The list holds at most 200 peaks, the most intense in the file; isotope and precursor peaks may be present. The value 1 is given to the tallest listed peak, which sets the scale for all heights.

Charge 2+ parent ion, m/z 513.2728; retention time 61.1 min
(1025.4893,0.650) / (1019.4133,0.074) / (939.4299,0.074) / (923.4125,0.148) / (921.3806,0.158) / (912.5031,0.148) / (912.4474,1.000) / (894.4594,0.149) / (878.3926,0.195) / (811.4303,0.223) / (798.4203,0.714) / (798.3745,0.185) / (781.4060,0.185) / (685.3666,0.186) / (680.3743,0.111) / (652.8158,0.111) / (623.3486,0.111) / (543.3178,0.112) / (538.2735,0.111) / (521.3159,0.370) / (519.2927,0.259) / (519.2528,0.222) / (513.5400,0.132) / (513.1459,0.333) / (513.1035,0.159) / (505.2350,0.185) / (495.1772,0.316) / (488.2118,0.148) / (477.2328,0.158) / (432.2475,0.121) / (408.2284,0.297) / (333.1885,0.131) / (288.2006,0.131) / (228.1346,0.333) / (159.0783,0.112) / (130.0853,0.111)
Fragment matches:
ion	m/z
y3 +FNK	408.2284
y4 +L	521.3159
y6 +NY	798.4203
y7 +N	912.4474
b2 +IN	228.1346
b4 +NY	505.2350
y1-NH3	130.0853
y6-NH3	781.4060
b4-NH3	488.2118
Candidate: INNYLFNK
Confidence: highly likely, 90%
PTMs: none
Precursor mass error: -3.1 ppm
Matched intensity: 41%
Organism: Fasciola hepatica
Measured neutral mass: 1024.531 Da
Order not fixed by the main ion series: N3-Y4, F6-K8

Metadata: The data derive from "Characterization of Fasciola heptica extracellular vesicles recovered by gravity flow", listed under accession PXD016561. Taxonomy: Fasciola hepatica. Sample conditions: material: extracellular vesicles from excretory-secretory products; time: adult stage, 5 h culture; extract: gravity flow dialysis isolation. Proteins were cut into peptides with trypsin.